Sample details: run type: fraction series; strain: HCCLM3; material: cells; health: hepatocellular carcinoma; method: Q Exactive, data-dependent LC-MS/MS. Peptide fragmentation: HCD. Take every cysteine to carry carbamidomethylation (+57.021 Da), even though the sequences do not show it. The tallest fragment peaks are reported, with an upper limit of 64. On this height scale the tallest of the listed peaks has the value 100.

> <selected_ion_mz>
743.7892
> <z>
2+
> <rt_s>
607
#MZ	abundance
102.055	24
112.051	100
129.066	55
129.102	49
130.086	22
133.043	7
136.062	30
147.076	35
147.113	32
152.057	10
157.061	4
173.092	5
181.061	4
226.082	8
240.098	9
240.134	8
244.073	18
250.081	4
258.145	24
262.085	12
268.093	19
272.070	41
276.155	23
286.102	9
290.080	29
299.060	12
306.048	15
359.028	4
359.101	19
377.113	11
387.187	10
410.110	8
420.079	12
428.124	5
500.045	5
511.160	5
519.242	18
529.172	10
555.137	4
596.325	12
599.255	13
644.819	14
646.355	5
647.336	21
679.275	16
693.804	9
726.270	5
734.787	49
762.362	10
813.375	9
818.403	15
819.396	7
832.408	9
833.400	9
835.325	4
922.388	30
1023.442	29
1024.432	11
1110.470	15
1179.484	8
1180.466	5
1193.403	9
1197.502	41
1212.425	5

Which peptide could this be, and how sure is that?
- ECSSTCDKNEEK | confident

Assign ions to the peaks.
129.102	y1-H2O
734.787	p-H2O++
272.070	b2-H2O
1197.502	y10
147.113	y1
922.388	y7
1023.442	y8
290.080	b2
102.055	a1
258.145	y2-H2O
276.155	y2
130.086	y1-NH3
647.336	y5
359.101	b3-H2O
519.242	y4
679.275	y11++
1110.470	y9
599.255	y10++
262.085	a2
377.113	b3
762.362	y6
387.187	y3-H2O
1179.484	y10-H2O
133.043	imm. C(cam)
1180.466	y10-NH3

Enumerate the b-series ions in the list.
b2 and b3.